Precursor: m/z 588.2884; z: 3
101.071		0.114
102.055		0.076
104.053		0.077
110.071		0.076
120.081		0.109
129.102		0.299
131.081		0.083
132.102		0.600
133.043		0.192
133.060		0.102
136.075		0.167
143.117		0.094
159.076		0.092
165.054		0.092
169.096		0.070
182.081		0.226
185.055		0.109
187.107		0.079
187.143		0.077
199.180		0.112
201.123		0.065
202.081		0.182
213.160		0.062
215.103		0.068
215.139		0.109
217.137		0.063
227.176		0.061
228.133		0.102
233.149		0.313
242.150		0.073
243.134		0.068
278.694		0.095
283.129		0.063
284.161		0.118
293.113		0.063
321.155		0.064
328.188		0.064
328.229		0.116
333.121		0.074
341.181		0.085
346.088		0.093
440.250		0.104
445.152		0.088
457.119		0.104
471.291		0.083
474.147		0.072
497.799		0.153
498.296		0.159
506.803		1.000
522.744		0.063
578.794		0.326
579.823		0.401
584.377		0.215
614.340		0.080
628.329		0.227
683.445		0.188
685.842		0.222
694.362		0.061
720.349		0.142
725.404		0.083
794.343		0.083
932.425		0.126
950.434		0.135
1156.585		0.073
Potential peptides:
* KKDVIVQDDDVDC[+57.0215]TL (0.99)
Mods: carbamidomethylation on C13 | Theoretical neutral mass: 1761.8455 Da | Error: -1.2 ppm | Backbone bonds with an ion: 9 of 14 | From protein: Protein kinase C gamma type (PRKCG, P05129) | Taxon: Homo sapiens | Measured neutral mass: 1761.843 Da
Fragment assignments:
101.071		0.114 [imm Q]
102.055		0.076 [?]
104.053		0.077 [?]
110.071		0.076 [?]
120.081		0.109 [?]
129.102		0.299 [b2^2]
131.081		0.083 [?]
132.102		0.600 [y1]
133.043		0.192 [imm C(cam)]
133.060		0.102 [?]
136.075		0.167 [?]
143.117		0.094 [?]
159.076		0.092 [?]
165.054		0.092 [?]
169.096		0.070 [?]
182.081		0.226 [?]
185.055		0.109 [?]
187.107		0.079 [?]
187.143		0.077 [?]
199.180		0.112 [?]
201.123		0.065 [?]
202.081		0.182 [?]
213.160		0.062 [?]
215.103		0.068 [?]
215.139		0.109 [y2-18]
217.137		0.063 [?]
227.176		0.061 [?]
228.133		0.102 [?]
233.149		0.313 [y2]
242.150		0.073 [?]
243.134		0.068 [?]
278.694		0.095 [?]
283.129		0.063 [?]
284.161		0.118 [?]
293.113		0.063 [?]
321.155		0.064 [?]
328.188		0.064 [internal DVI]
328.229		0.116 [?]
333.121		0.074 [?]
341.181		0.085 [?]
346.088		0.093 [internal DDD]
440.250		0.104 [?]
445.152		0.088 [internal DDDV]
457.119		0.104 [?]
471.291		0.083 [b4]
474.147		0.072 [internal QDDD]
497.799		0.153 [?]
498.296		0.159 [?]
506.803		1.000 [?]
522.744		0.063 [?]
578.794		0.326 [b10^2]
579.823		0.401 [?]
584.377		0.215 [b5]
614.340		0.080 [?]
628.329		0.227 [b11^2]
683.445		0.188 [b6]
685.842		0.222 [b12^2]
694.362		0.061 [?]
720.349		0.142 [?]
725.404		0.083 [?]
794.343		0.083 [?]
932.425		0.126 [?]
950.434		0.135 [?]
1156.585		0.073 [b10]

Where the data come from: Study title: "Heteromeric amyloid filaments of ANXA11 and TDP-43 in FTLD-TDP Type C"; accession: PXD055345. The sample derives from Homo sapiens. Experimental condition: material: prefrontal cortex, sarkosyl-insoluble filament extract; clinical group: FTLD-TDP type C; extract: sarkosyl-insoluble, chymotrypsin digest; fraction: 1. Protein digestion was performed with chymotrypsin. Setup: Q Exactive Plus, HCD.